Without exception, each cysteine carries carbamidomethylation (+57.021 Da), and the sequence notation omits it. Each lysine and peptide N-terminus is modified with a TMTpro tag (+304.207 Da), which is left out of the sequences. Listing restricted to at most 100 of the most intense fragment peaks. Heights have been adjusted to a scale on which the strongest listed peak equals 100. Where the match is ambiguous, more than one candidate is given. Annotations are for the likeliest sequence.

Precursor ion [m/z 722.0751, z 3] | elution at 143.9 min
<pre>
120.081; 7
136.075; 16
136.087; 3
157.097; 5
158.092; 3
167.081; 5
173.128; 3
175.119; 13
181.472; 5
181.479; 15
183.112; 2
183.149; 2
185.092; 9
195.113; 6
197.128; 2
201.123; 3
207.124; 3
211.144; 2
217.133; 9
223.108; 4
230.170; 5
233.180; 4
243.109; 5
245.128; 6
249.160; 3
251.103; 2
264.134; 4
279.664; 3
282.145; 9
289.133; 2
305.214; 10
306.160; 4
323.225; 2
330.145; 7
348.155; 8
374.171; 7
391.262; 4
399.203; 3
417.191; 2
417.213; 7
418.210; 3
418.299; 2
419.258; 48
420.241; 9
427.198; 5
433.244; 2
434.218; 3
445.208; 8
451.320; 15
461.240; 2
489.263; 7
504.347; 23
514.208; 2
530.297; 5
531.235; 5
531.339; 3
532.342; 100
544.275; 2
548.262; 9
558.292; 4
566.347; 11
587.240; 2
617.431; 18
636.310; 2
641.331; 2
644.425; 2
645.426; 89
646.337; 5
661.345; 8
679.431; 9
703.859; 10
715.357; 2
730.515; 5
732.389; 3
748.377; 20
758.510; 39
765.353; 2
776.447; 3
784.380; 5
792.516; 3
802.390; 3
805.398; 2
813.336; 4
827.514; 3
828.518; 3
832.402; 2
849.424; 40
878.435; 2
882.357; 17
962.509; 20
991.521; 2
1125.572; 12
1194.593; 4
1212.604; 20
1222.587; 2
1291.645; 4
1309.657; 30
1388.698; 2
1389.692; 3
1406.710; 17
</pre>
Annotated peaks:
mz,ion
175.119,y1 +R
306.160,y2 +M
434.218,y3 +Q
548.262,y4 +N
661.345,y5 +I
748.377,y6 +S
849.424,y7 +T
962.509,y8 +L
1125.572,y9 +Y
1212.604,y10 +S
1309.657,y11 +P
1406.710,y12 +P
703.859,y12^2
419.258,b1 +N
532.342,b2 +L
645.426,b3 +I
758.510,b4 +I
158.092,y1-17
289.133,y2-17
417.191,y3-17
531.235,y4-17
832.402,y7-17
1194.593,y10-18
1291.645,y11-18
1388.698,y12-18
1389.692,y12-17
391.262,a1
504.347,a2
617.431,a3
730.515,a4
157.097,PS-28 internal
167.081,PS-18 internal
173.128,SI-28 internal
183.112,SI-18 internal
183.149,IP-28 internal
185.092,PS internal
195.113,PP internal
201.123,SI internal
211.144,IP internal
223.108,SY-28 internal
243.109,NQ internal
251.103,SY internal
264.134,PPS-18 internal
282.145,PPS internal
330.145,PSY-18 internal
348.155,PSY internal
445.208,PPSY internal
461.240,PSYL internal
558.292,PPSYL internal
136.075,immonium Y
305.214,cleaved tag
Plausible peptides:
* NLIIPPSYLTSINQMR: 99%
PTMs: only the fixed ones; Chemical formula: C91[13C]7H163N23[15N]2O27S; Calculated mass: 2163.2047 Da; Explained intensity: 75%; Bond coverage: 15 of 15

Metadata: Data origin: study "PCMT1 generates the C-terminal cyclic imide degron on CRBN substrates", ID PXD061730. Organisms in this study: Homo sapiens and Mus musculus. Protein digestion was performed with trypsin. Spectra from Orbitrap Eclipse, fragmentation method HCD.